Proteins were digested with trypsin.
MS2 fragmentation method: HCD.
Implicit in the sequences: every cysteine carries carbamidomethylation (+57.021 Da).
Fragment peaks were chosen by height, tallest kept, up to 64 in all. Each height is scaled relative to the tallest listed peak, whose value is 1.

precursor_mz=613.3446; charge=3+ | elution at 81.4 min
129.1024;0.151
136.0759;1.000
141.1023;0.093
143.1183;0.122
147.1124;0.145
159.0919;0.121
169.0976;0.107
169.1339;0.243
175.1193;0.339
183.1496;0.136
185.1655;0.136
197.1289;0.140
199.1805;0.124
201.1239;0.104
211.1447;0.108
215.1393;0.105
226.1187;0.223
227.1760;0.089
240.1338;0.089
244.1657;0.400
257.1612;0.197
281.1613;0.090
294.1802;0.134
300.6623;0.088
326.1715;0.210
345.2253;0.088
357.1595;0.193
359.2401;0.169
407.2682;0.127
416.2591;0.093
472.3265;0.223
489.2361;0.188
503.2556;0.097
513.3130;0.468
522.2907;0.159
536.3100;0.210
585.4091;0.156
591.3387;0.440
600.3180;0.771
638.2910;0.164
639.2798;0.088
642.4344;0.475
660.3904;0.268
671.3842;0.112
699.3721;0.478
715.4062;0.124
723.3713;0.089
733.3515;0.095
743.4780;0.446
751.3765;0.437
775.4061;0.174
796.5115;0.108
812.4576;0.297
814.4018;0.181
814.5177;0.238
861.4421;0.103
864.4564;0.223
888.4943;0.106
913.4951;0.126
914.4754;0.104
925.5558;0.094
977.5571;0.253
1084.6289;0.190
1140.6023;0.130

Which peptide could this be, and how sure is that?
PLPVEYLLVDVPAGMPK (confident, 99%)

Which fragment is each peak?
- y1-H2O+, 129.1024
- Imm-Y, 136.0759
- y1+, 147.1124
- a2+, 183.1496
- b2+, 211.1447
- internal-PAG, 226.1187
- y2+, 244.1657
- y6++, 300.6623
- internal-PVE, 326.1715
- internal-PAGM, 357.1595
- b4+, 407.2682
- internal-PVEY, 489.2361
- b5+, 536.3100
- y6+, 600.3180
- b6+, 699.3721
- internal-PVEYLL, 715.4062
- b7+, 812.4576
- y8+, 814.4018
- y9+, 913.4951
- b8+, 925.5558

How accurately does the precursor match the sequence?
Since the calculated m/z is 613.3426, the error works out to +3.3 ppm.

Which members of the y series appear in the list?
y1, y2, y6, y8 and y9.

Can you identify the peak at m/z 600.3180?
m/z 600.3180: y6+, the last 6 residues (PAGMPK), charge 1+.